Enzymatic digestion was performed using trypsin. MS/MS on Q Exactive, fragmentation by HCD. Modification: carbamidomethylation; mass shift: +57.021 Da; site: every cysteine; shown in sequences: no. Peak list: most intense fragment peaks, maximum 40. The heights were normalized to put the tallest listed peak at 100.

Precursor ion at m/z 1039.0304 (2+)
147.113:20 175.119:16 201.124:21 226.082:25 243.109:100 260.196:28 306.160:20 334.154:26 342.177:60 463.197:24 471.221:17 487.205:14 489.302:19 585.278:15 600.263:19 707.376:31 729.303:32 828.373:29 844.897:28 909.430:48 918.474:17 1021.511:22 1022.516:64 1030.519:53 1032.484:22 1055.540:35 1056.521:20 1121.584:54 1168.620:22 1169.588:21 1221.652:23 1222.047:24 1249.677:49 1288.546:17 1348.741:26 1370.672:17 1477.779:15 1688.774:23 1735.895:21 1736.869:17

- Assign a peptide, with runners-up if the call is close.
  NQVEEEVKVLSDSMTQLK
ID confidence: 0.99

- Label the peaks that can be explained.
  147.113 (y1) | 201.124 (int. LS) | 226.082 (b2-NH3) | 243.109 (b2) | 260.196 (y2) | 342.177 (b3) | 471.221 (b4) | 487.205 (int. VEEE) | 489.302 (y4) | 600.263 (b5) | 707.376 (y6) | 729.303 (b6) | 828.373 (b7) | 909.430 (y8) | 1022.516 (y9) | 1030.519 (p-NH3++) | 1055.540 (b9) | 1121.584 (y10) | 1168.620 (b10) | 1249.677 (y11) | 1348.741 (y12) | 1370.672 (b12) | 1477.779 (y13) | 1735.895 (y15)

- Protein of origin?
  Prefoldin subunit 5 (NEMVEDRAFT_v1g162962, A7RUT5), residues 23 to 40.